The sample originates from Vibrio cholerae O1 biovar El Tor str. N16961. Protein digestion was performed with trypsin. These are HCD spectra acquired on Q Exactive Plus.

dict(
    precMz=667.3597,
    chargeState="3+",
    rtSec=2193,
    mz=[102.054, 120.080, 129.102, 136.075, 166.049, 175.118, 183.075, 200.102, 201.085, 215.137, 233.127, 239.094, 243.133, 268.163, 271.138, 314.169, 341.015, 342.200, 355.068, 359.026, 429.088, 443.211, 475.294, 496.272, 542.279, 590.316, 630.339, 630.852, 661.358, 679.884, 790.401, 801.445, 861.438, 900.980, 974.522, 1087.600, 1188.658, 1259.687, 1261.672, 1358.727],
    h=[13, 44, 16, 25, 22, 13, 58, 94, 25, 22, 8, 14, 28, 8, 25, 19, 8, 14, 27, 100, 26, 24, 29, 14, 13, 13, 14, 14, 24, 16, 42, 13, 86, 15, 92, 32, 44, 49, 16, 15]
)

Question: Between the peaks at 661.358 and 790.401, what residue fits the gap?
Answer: The gap equals 129.043 and corresponds to glutamate (E), which has a residue mass of 129.043.

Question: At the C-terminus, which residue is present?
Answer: R, that is, arginine.

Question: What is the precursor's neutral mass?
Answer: 1999.057 Da, obtained as 3 × (m/z − 1.00728).

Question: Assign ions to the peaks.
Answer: 175.118 = y1 +R | 475.294 = y4 +KTA | 590.316 = y5 +D | 661.358 = y6 +A | 790.401 = y7 +E | 861.438 = y8 +A | 974.522 = y9 +L | 1087.600 = y10 +I | 1188.658 = y11 +T | 1259.687 = y12 +A | 630.339 = y12++ | 679.884 = y13++ +V | 900.980 = y17++ | 200.102 = b2 +AQ | 271.138 = b3 +A | 183.075 = b2-NH3 | 201.085 = internal AE | 215.137 = internal TI | 243.133 = internal EL | 314.169 = internal AEL | 342.200 = internal LEV | 443.211 = internal AELE | 102.054 = imm E

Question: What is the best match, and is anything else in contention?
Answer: AQAELEVATILAEADKTAR
Est. probability: 0.99
Also possible: none close

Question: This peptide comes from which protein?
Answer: Protein HflC (hflC, Q9KV08), residues 242 to 260.

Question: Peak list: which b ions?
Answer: b2 and b3.

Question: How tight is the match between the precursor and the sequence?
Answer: The calculated m/z is 667.3601, so the error is -0.7 ppm.